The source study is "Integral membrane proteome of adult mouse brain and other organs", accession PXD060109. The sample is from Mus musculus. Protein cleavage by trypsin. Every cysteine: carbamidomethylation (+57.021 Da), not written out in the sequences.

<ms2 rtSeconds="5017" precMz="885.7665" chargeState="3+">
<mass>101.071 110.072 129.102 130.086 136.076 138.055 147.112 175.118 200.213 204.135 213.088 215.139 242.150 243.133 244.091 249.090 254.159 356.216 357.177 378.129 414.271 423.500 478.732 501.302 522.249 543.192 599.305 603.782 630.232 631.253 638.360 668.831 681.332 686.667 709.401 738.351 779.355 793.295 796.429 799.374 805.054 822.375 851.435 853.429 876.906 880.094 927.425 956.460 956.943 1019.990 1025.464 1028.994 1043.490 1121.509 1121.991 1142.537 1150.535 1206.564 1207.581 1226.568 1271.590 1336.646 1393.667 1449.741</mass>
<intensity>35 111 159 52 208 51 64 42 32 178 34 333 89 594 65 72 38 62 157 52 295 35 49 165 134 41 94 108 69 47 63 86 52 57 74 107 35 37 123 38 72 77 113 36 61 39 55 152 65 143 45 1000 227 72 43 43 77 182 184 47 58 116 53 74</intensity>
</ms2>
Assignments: 101.071 Imm-Q, 110.072 Imm-H, 129.102 y1-H2O, 130.086 y1-NH3, 136.076 Imm-Y, 147.112 y1, 204.135 y2, 213.088 int(DP), 215.139 a2, 242.150 y5-H2O²⁺, 243.133 b2, 244.091 int(QD), 254.159 int(PR), 356.216 b3, 357.177 int(LQD), 414.271 y4, 478.732 y9²⁺, 501.302 y5, 522.249 y10²⁺, 599.305 b5, 603.782 y11²⁺, 638.360 y6, 668.831 b12²⁺, 681.332 int(PRPSNE), 709.401 y7, 796.429 y8, 805.054 y22³⁺, 880.094 parent-NH3³⁺, 956.460 y9, 1019.990 y19-H2O²⁺, 1028.994 y19²⁺, 1043.490 y10, 1121.509 b20²⁺, 1150.535 y21²⁺, 1206.564 y11, 1226.568 b22²⁺, 1271.590 y23²⁺, 1336.646 b12, 1449.741 b13
Interpretation: LELQDPRPSNEGLYSCSAHSPLGK
Certainty: almost certain, 99%
Lower-ranked matches: none found
Modified residues: only the fixed ones
Precursor mass error: +0.7 ppm
Bonds covered: 15 of 23
Taxon: Mus musculus
Observed mass: 2654.278 Da